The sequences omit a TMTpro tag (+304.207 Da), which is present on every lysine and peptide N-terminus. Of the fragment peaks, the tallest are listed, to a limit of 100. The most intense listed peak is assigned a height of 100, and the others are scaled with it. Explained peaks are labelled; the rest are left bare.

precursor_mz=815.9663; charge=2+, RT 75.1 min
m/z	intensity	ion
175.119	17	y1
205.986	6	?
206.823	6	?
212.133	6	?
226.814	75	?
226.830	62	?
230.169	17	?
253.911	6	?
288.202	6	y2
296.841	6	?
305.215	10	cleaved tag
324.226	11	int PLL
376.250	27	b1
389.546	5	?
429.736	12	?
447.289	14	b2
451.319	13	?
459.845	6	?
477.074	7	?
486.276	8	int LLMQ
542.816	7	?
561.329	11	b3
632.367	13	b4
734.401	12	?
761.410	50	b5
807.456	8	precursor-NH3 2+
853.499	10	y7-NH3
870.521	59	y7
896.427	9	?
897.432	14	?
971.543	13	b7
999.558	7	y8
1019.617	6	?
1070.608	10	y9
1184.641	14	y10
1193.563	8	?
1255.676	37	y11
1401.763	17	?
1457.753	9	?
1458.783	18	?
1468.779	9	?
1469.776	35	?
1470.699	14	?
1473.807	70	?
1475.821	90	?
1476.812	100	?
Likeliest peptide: AANAEPLLMQIR
Estimated probability: 0.99
Molecular formula: C65[13C]7H124N18[15N]2O20S; Precursor error: -1.0 ppm; Cleavages seen: 8 of 11; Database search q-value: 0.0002; Order not fixed by the main ion series: P6-L7, L8-Q10

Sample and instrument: Proteins were subjected to digestion with trypsin. MS/MS acquired on Orbitrap Fusion Lumos.